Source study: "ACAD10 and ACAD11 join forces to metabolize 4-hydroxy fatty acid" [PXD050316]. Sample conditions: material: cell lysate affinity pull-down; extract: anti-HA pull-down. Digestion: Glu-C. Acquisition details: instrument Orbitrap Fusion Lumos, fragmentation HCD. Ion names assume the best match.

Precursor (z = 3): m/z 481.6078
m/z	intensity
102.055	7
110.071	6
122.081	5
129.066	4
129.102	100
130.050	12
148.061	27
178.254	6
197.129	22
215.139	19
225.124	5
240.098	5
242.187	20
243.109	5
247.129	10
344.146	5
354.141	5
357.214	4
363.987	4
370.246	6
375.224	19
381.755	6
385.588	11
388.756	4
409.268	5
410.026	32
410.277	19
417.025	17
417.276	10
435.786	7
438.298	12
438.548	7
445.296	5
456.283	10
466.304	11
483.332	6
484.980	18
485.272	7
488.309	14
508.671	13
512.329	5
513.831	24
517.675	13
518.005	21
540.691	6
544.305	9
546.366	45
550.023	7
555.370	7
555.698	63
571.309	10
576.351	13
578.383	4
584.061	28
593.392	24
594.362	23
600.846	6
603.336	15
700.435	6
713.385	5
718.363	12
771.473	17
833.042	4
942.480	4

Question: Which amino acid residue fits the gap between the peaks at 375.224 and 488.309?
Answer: Measured gap 113.085 versus residue mass 113.084: a match to leucine or isoleucine (L/I).

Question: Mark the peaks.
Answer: 148.061 is y1 +E; 247.129 is y2 +V; 375.224 is y3 +K; 488.309 is y4 +L; 603.336 is y5 +D; 718.363 is y6 +D; 544.305 is y9^2 +KQL; 600.846 is y10^2 +L; 130.050 is y1-18; 357.214 is y3-18; 942.480 is y8-17; 225.124 is b2-18; 466.304 is b4-18; 594.362 is b5-18; 102.055 is a1; 215.139 is a2; 344.146 is int(LDD); 370.246 is int(LKQ); 456.283 is int(DLKV); 483.332 is int(LLKQ); 485.272 is int(KQLD)

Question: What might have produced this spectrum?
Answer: ELLKQLDDLKVE
Estimated confidence: 99%
Could also be: nothing close

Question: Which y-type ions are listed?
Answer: y1, y2, y3, y4, y5, y6, y9 and y10.

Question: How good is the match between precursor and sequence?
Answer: Theoretical m/z = 481.6082, thus error = -0.9 ppm.

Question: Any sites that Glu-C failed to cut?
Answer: 1 in total, after E1.